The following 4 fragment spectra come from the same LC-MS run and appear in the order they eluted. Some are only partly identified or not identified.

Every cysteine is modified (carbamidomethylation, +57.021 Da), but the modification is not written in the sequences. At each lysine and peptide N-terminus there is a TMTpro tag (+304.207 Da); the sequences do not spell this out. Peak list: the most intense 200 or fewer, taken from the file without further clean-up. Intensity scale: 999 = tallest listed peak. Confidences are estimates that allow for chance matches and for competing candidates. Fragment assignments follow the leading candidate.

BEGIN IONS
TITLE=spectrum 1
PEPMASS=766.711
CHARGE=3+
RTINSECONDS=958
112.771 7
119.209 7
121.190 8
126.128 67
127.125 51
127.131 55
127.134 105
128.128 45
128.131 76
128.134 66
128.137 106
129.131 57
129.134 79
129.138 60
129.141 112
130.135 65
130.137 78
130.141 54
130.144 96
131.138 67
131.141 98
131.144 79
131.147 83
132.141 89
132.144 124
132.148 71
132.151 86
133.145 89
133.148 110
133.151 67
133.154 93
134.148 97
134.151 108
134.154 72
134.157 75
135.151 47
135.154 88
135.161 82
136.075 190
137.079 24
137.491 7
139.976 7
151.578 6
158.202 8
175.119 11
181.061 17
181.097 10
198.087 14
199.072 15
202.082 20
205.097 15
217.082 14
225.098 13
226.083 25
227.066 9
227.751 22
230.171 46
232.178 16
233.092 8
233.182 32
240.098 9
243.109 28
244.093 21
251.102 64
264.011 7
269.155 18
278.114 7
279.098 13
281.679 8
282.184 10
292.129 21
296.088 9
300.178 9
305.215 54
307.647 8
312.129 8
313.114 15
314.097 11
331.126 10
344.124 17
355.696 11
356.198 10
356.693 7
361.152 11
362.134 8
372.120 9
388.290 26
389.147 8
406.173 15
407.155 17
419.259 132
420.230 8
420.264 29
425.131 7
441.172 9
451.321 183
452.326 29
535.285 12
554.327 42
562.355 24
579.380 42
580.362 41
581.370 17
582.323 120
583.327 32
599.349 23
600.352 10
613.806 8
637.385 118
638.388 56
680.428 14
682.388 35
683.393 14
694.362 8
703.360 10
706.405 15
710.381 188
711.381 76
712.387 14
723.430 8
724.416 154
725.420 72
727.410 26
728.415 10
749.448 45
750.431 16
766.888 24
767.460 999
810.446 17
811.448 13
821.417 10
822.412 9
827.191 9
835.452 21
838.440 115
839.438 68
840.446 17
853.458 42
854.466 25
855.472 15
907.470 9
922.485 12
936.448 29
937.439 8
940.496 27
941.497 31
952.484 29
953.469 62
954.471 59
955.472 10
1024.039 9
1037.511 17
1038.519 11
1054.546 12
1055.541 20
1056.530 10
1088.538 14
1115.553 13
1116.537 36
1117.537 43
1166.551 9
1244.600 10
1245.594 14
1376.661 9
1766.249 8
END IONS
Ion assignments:
- 451.321: y1
- 580.362: y2
- 637.385: y3
- 724.416: y4
- 853.458: y5
- 940.496: y6
- 1054.546: y7
- 419.259: b1
- 582.323: b2
- 710.381: b3
- 838.440: b4
- 953.469: b5
- 1116.537: b6
- 1244.600: b7
- 562.355: y2-H2O
- 281.679: y2-H2O++
- 706.405: y4-H2O
- 835.452: y5-H2O
- 922.485: y6-H2O
- 1037.511: y7-NH3
- 821.417: b4-NH3
- 936.448: b5-NH3
- 554.327: a2
- 682.388: a3
- 810.446: a4
- 1088.538: a6
- 199.072: internal SE-H2O
- 202.082: internal NS
- 217.082: internal SE
- 243.109: internal QN
- 244.093: internal QN[Deamidated]
- 251.102: internal N[Deamidated]Y-CO
- 279.098: internal N[Deamidated]Y
- 292.129: internal YQ
- 313.114: internal NSE-H2O
- 331.126: internal NSE
- 406.173: internal YQN
- 407.155: internal QN[Deamidated]Y
- 136.075: immonium Y
- 305.215: tag ion
- 126.128: tag reporter
- 127.125: tag reporter
- 127.131: tag reporter
- 127.134: tag reporter
- 128.128: tag reporter
- 128.131: tag reporter
- 128.134: tag reporter
- 128.137: tag reporter
- 129.131: tag reporter
- 129.134: tag reporter
- 129.138: tag reporter
- 129.141: tag reporter
- 130.135: tag reporter
- 130.137: tag reporter
- 130.141: tag reporter
- 130.144: tag reporter
- 131.138: tag reporter
- 131.141: tag reporter
- 131.144: tag reporter
- 131.147: tag reporter
- 132.141: tag reporter
- 132.144: tag reporter
- 132.148: tag reporter
- 132.151: tag reporter
- 133.145: tag reporter
- 133.148: tag reporter
- 133.151: tag reporter
- 133.154: tag reporter
- 134.148: tag reporter
- 134.151: tag reporter
- 134.154: tag reporter
- 134.157: tag reporter
- 135.151: tag reporter
- 135.154: tag reporter
- 135.161: tag reporter
- 137.079: immonium Y M+1
- 420.264: b1 M+1
- 452.326: y1 M+1
- 581.370: y2 M+1
- 583.327: b2 M+1
- 638.388: y3 M+1
- 683.393: a3 M+1
- 711.381: b3 M+1
- 712.387: b3 M+2
- 725.420: y4 M+1
- 811.448: a4 M+1
- 839.438: b4 M+1
- 840.446: b4 M+2
- 854.466: y5 M+1
- 855.472: y5 M+2
- 941.497: y6 M+1
- 954.471: b5 M+1
- 955.472: b5 M+2
- 1038.519: y7-NH3 M+1
- 1117.537: b6 M+1
- 1245.594: b7 M+1
Proposed sequence: NYQQN[Deamidated]YQNSESGEK
Match confidence: 80%
Other contenders: NYQQNYQ[Deamidated]NSESGEK [10%]; NYQQNYQN[Deamidated]SESGEK [5%]
The doubt is over which residue is modified.

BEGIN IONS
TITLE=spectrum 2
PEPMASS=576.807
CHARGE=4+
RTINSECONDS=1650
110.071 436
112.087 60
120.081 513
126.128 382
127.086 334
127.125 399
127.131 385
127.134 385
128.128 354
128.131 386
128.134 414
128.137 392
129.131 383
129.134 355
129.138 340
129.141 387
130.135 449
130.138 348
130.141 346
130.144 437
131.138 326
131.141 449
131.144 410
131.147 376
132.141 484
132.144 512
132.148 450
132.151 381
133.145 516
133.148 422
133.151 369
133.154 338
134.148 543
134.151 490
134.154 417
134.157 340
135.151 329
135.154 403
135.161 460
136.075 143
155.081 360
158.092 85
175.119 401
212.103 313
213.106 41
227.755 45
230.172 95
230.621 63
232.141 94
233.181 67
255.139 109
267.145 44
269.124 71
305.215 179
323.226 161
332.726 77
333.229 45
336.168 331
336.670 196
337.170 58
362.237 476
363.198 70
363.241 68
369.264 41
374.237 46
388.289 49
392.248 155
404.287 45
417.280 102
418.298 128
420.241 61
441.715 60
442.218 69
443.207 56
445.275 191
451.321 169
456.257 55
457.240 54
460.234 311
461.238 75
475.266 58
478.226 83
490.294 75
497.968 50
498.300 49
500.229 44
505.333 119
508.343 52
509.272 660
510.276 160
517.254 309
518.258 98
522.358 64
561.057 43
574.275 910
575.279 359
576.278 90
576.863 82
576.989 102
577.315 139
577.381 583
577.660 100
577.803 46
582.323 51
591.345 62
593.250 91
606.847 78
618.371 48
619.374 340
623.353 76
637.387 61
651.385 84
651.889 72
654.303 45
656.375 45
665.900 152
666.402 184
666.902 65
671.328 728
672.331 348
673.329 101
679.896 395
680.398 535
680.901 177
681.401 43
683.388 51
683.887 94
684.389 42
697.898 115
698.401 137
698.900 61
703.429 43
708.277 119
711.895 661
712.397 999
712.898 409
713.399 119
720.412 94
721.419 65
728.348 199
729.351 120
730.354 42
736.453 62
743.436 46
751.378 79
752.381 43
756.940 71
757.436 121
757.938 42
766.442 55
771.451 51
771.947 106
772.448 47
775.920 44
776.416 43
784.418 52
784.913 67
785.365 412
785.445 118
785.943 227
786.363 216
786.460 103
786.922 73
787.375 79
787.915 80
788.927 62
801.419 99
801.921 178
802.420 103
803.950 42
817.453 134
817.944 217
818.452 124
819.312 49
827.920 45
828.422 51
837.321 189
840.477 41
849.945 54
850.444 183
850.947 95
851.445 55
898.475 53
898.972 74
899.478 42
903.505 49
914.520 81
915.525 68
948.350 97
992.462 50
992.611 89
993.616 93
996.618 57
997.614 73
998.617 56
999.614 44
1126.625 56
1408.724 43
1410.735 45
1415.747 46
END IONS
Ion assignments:
- 175.119: y1
- 232.141: y2
- 460.234: y4
- 230.621: y4++
- 517.254: y5
- 574.275: y6
- 671.328: y7
- 336.168: y7++
- 728.348: y8
- 785.365: y9
- 441.715: y10++
- 801.419: y18++
- 849.945: y19++
- 898.475: y20++
- 362.237: b1
- 509.272: b2
- 683.388: b11++
- 711.895: b12++
- 158.092: y1-NH3
- 443.207: y4-NH3
- 500.229: y5-NH3
- 654.303: y7-NH3
- 445.275: b2-CH4SO
- 212.103: internal GGP
- 269.124: internal GGPG
- 112.087: immonium R-NH3
- 305.215: tag ion
- 126.128: tag reporter
- 127.125: tag reporter
- 127.131: tag reporter
- 127.134: tag reporter
- 128.128: tag reporter
- 128.131: tag reporter
- 128.134: tag reporter
- 128.137: tag reporter
- 129.131: tag reporter
- 129.134: tag reporter
- 129.138: tag reporter
- 129.141: tag reporter
- 130.135: tag reporter
- 130.138: tag reporter
- 130.141: tag reporter
- 130.144: tag reporter
- 131.138: tag reporter
- 131.141: tag reporter
- 131.144: tag reporter
- 131.147: tag reporter
- 132.141: tag reporter
- 132.144: tag reporter
- 132.148: tag reporter
- 132.151: tag reporter
- 133.145: tag reporter
- 133.148: tag reporter
- 133.151: tag reporter
- 133.154: tag reporter
- 134.148: tag reporter
- 134.151: tag reporter
- 134.154: tag reporter
- 134.157: tag reporter
- 135.151: tag reporter
- 135.154: tag reporter
- 135.161: tag reporter
- 213.106: internal GGP M+1
- 336.670: y7++ M+1
- 337.170: y7++ M+2
- 363.241: b1 M+1
- 461.238: y4 M+1
- 510.276: b2 M+1
- 518.258: y5 M+1
- 575.279: y6 M+1
- 576.278: y6 M+2
- 672.331: y7 M+1
- 673.329: y7 M+2
- 712.397: b12++ M+1
- 712.898: b12++ M+2
- 713.399: b12++ M+3
- 729.351: y8 M+1
- 730.354: y8 M+2
- 786.363: y9 M+1
- 801.921: y18++ M+1
- 802.420: y18++ M+2
- 898.972: y20++ M+1
- 899.478: y20++ M+2
Proposed sequence: GM[Oxidation]PPPLR[Dimethyl]GGPGGPGGPGGPMGR
Match confidence: 75%

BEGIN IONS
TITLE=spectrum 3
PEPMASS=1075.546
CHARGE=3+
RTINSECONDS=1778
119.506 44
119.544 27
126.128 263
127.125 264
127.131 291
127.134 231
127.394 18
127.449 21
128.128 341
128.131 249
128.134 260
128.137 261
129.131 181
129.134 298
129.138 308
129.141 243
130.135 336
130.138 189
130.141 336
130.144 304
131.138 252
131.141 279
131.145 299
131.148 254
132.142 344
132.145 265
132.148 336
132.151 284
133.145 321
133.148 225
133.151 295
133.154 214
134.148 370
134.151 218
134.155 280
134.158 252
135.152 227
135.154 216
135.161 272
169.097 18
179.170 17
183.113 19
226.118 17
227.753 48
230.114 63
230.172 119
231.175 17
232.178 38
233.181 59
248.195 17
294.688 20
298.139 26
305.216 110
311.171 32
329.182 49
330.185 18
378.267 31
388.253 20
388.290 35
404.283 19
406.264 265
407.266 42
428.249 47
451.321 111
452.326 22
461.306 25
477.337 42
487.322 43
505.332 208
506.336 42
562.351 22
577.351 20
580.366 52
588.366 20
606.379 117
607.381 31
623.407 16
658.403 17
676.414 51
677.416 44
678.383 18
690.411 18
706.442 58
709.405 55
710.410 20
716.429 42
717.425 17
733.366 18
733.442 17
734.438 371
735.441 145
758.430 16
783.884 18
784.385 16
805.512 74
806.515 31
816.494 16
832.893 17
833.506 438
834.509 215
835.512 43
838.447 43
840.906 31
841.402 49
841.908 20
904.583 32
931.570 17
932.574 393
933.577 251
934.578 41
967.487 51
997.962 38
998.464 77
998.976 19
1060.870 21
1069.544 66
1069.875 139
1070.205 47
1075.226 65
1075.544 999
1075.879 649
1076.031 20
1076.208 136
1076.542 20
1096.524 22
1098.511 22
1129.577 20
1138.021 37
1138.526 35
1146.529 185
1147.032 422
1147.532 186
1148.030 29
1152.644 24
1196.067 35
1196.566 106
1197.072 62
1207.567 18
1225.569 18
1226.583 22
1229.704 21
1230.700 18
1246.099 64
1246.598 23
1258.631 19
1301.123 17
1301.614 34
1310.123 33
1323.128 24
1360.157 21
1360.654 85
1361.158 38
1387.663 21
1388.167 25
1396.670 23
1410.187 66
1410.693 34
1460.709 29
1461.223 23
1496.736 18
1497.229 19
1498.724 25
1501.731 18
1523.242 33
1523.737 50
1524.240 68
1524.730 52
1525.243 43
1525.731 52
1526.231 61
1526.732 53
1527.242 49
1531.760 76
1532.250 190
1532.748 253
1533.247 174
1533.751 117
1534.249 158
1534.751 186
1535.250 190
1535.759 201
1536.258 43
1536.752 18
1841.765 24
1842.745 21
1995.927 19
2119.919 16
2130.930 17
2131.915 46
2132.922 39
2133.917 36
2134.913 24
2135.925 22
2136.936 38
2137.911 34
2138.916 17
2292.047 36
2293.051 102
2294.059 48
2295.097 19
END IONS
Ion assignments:
- 451.321: y1
- 580.366: y2
- 709.405: y3
- 838.447: y4
- 967.487: y5
- 1096.524: y6
- 1225.569: y7
- 783.884: y10++
- 841.402: y11++
- 1995.927: y14
- 998.464: y14++
- 1098.511: y16++
- 2293.051: y17
- 1147.032: y17++
- 1196.566: y18++
- 1246.099: y19++
- 1310.123: y20++
- 1360.654: y21++
- 1410.187: y22++
- 406.264: b1
- 505.332: b2
- 606.379: b3
- 734.438: b4
- 833.506: b5
- 932.574: b6
- 1229.704: b9
- 1129.577: b18++
- 1258.631: b20++
- 1323.128: b21++
- 1387.663: b22++
- 562.351: y2-H2O
- 1207.567: y7-H2O
- 832.893: y11-NH3++
- 1138.021: y17-H2O++
- 1301.123: y20-H2O++
- 1301.614: y20-NH3++
- 487.322: b2-H2O
- 588.366: b3-H2O
- 716.429: b4-H2O
- 816.494: b5-NH3
- 378.267: a1
- 477.337: a2
- 706.442: a4
- 805.512: a5
- 904.583: a6
- 1069.544: precursor-H2O+++
- 1075.544: precursor+++
- 169.097: internal PA
- 230.114: internal TQ
- 298.139: internal PAE
- 311.171: internal VTQ-H2O
- 329.182: internal VTQ
- 428.249: internal VTQV
- 305.216: tag ion
- 126.128: tag reporter
- 127.125: tag reporter
- 127.131: tag reporter
- 127.134: tag reporter
- 128.128: tag reporter
- 128.131: tag reporter
- 128.134: tag reporter
- 128.137: tag reporter
- 129.131: tag reporter
- 129.134: tag reporter
- 129.138: tag reporter
- 129.141: tag reporter
- 130.135: tag reporter
- 130.138: tag reporter
- 130.141: tag reporter
- 130.144: tag reporter
- 131.138: tag reporter
- 131.141: tag reporter
- 131.145: tag reporter
- 131.148: tag reporter
- 132.142: tag reporter
- 132.145: tag reporter
- 132.148: tag reporter
- 132.151: tag reporter
- 133.145: tag reporter
- 133.148: tag reporter
- 133.151: tag reporter
- 133.154: tag reporter
- 134.148: tag reporter
- 134.151: tag reporter
- 134.155: tag reporter
- 134.158: tag reporter
- 135.152: tag reporter
- 135.154: tag reporter
- 135.161: tag reporter
- 330.185: internal VTQ M+1
- 407.266: b1 M+1
- 452.326: y1 M+1
- 506.336: b2 M+1
- 607.381: b3 M+1
- 710.410: y3 M+1
- 735.441: b4 M+1
- 784.385: y10++ M+1
- 806.515: a5 M+1
- 834.509: b5 M+1
- 835.512: b5 M+2
- 841.908: y11++ M+1
- 933.577: b6 M+1
- 934.578: b6 M+2
- 1069.875: precursor-H2O+++ M+1
- 1070.205: precursor-H2O+++ M+2
- 1075.879: precursor+++ M+1
- 1076.208: precursor+++ M+2
- 1076.542: precursor+++ M+3
- 1138.526: y17-H2O++ M+1
- 1147.532: y17++ M+1
- 1148.030: y17++ M+2
- 1197.072: y18++ M+1
- 1226.583: y7 M+1
- 1230.700: b9 M+1
- 1246.598: y19++ M+1
- 1361.158: y21++ M+1
- 1388.167: b22++ M+1
- 1410.693: y22++ M+1
- 2294.059: y17 M+1
Proposed sequence: TVTQVVPAEGQEN[Deamidated]GQREEEEEEK
Match confidence: 85%
Other contenders: TVTQVVPAEGQ[Deamidated]ENGQREEEEEEK [10%]
The doubt is over which residue is modified.
Monoisotopic mass: 3223.5978 Da
Bonds covered: 17 of 22
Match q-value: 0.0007
Order taken from the database: A8-E9, G10-E12, G14-R16

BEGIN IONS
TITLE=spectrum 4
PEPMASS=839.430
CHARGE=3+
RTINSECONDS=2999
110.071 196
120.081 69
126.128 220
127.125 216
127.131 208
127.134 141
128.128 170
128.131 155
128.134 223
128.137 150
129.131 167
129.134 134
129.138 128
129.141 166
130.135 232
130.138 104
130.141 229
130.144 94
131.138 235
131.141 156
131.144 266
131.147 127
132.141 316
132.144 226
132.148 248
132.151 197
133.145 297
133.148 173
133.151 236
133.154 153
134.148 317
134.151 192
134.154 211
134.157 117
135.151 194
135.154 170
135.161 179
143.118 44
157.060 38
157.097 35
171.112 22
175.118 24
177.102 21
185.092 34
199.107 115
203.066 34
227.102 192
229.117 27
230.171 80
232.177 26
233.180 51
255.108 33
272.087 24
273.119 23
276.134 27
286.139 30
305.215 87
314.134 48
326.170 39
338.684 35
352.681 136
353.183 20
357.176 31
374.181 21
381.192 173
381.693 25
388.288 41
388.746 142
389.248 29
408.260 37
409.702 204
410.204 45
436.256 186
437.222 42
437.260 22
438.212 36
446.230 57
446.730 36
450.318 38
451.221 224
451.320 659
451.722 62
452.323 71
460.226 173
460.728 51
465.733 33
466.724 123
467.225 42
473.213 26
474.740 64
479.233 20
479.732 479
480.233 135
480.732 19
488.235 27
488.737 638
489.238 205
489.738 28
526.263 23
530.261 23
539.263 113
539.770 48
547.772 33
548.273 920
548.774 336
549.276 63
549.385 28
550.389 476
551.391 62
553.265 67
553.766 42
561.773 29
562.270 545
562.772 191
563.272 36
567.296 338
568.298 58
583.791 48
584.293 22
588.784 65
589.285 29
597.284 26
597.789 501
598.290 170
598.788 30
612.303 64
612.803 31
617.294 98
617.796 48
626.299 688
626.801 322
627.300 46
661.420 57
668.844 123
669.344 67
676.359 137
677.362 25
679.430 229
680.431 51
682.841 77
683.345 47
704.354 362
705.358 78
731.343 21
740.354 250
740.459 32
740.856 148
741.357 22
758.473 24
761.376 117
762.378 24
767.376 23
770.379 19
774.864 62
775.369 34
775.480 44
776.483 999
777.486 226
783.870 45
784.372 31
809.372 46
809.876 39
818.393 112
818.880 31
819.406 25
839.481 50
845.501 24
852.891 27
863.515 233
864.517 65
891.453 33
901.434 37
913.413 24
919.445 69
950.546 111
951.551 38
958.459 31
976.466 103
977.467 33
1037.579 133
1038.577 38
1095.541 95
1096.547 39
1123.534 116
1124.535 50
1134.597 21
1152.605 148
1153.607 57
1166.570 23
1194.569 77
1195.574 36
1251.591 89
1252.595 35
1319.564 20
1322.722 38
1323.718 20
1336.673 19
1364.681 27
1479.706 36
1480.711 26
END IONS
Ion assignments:
- 451.320: y1
- 550.389: y2
- 679.430: y3
- 776.483: y4
- 388.746: y4++
- 863.515: y5
- 950.546: y6
- 1037.579: y7
- 1152.605: y8
- 1322.722: y10
- 436.256: b1
- 567.296: b2
- 704.354: b3
- 352.681: b3++
- 761.376: b4
- 381.192: b4++
- 818.393: b5
- 409.702: b5++
- 919.445: b6
- 460.226: b6++
- 976.466: b7
- 488.737: b7++
- 1123.534: b8
- 562.270: b8++
- 1194.569: b9
- 597.789: b9++
- 1251.591: b10
- 626.299: b10++
- 1364.681: b11
- 682.841: b11++
- 1479.706: b12
- 740.354: b12++
- 783.870: b13++
- 661.420: y3-H2O
- 758.473: y4-H2O
- 845.501: y5-H2O
- 1134.597: y8-H2O
- 901.434: b6-H2O
- 451.221: b6-H2O++
- 958.459: b7-H2O
- 479.732: b7-H2O++
- 553.265: b8-H2O++
- 588.784: b9-H2O++
- 617.294: b10-H2O++
- 731.343: b12-H2O++
- 774.864: b13-H2O++
- 408.260: a1
- 676.359: a3
- 891.453: a6
- 1095.541: a8
- 1166.570: a9
- 1336.673: a11
- 143.118: internal GI-CO
- 157.097: internal SP-CO
- 171.112: internal GI
- 185.092: internal SP
- 199.107: internal PE-CO
- 203.066: internal DS
- 227.102: internal PE
- 229.117: internal ID
- 273.119: internal GGTG
- 276.134: internal GFA
- 286.139: internal GID
- 314.134: internal SPE
- 326.170: internal PEV
- 357.176: internal AGID
- 110.071: immonium H
- 120.081: immonium F
- 305.215: tag ion
- 126.128: tag reporter
- 127.125: tag reporter
- 127.131: tag reporter
- 127.134: tag reporter
- 128.128: tag reporter
- 128.131: tag reporter
- 128.134: tag reporter
- 128.137: tag reporter
- 129.131: tag reporter
- 129.134: tag reporter
- 129.138: tag reporter
- 129.141: tag reporter
- 130.135: tag reporter
- 130.138: tag reporter
- 130.141: tag reporter
- 130.144: tag reporter
- 131.138: tag reporter
- 131.141: tag reporter
- 131.144: tag reporter
- 131.147: tag reporter
- 132.141: tag reporter
- 132.144: tag reporter
- 132.148: tag reporter
- 132.151: tag reporter
- 133.145: tag reporter
- 133.148: tag reporter
- 133.151: tag reporter
- 133.154: tag reporter
- 134.148: tag reporter
- 134.151: tag reporter
- 134.154: tag reporter
- 134.157: tag reporter
- 135.151: tag reporter
- 135.154: tag reporter
- 135.161: tag reporter
- 353.183: b3++ M+1
- 381.693: b4++ M+1
- 389.248: y4++ M+1
- 410.204: b5++ M+1
- 437.260: b1 M+1
- 451.722: b6-H2O++ M+1
- 452.323: y1 M+1
- 460.728: b6++ M+1
- 480.233: b7-H2O++ M+1
- 480.732: b7-H2O++ M+2
- 489.238: b7++ M+1
- 489.738: b7++ M+2
- 551.391: y2 M+1
- 553.766: b8-H2O++ M+1
- 562.772: b8++ M+1
- 563.272: b8++ M+2
- 568.298: b2 M+1
- 589.285: b9-H2O++ M+1
- 598.290: b9++ M+1
- 598.788: b9++ M+2
- 617.796: b10-H2O++ M+1
- 626.801: b10++ M+1
- 627.300: b10++ M+2
- 677.362: a3 M+1
- 680.431: y3 M+1
- 683.345: b11++ M+1
- 705.358: b3 M+1
- 740.856: b12++ M+1
- 741.357: b12++ M+2
- 762.378: b4 M+1
- 775.369: b13-H2O++ M+1
- 777.486: y4 M+1
- 784.372: b13++ M+1
- 864.517: y5 M+1
- 951.551: y6 M+1
- 977.467: b7 M+1
- 1038.577: y7 M+1
- 1096.547: a8 M+1
- 1124.535: b8 M+1
- 1153.607: y8 M+1
- 1195.574: b9 M+1
- 1252.595: b10 M+1
- 1323.718: y10 M+1
- 1480.711: b12 M+1
Proposed sequence: MMHGGTGFAGIDSSSPEVK
Match confidence: 99%
Monoisotopic mass: 2515.2696 Da
Bonds covered: 18 of 18
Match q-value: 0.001
Order taken from the database: none

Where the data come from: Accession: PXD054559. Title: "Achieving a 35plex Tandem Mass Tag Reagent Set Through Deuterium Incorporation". The sample under study is from Homo sapiens. Sample conditions: material: cells. enzyme=trypsin. Fragmentation used: HCD.